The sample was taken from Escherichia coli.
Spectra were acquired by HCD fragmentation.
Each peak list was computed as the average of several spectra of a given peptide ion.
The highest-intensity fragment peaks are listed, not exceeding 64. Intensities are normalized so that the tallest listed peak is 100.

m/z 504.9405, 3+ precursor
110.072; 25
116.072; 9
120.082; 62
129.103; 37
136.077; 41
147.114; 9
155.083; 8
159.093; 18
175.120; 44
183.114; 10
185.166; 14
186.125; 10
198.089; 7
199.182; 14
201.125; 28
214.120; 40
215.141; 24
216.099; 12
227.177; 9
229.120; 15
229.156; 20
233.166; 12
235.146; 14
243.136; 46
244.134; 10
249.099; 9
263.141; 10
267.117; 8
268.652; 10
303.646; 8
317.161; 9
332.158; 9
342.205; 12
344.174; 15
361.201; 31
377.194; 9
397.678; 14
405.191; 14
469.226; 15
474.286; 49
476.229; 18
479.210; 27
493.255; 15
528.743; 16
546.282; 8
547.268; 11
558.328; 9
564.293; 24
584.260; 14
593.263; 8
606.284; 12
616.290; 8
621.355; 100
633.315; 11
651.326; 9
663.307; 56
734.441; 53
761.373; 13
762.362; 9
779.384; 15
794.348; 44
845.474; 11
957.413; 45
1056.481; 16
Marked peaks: 110.07 [imm(H)], 120.08 [imm(F)], 159.09 [imm(W)], 175.12 [y1], 198.09 [int SQ-18], 216.10 [int SQ], 249.10 [b2-17], 317.16 [b7-18^2], 344.17 [y2-17], 361.20 [y2], 405.19 [b4-17], 474.29 [y3], 476.23 [b5-17], 493.26 [b5], 546.28 [b6-18], 547.27 [b6-17], 564.29 [b6], 621.36 [y4], 633.32 [b7-18], 651.33 [b7], 734.44 [y5], 761.37 [b8-18], 762.36 [b8-17], 779.38 [b8], 845.47 [y6-17]
Putative peptide: QHGVAASQLFLWR
Estimated confidence: 0.99
Elemental formula: C70H105N21O17
Intensity explained: 45%
Bond coverage: 8 of 12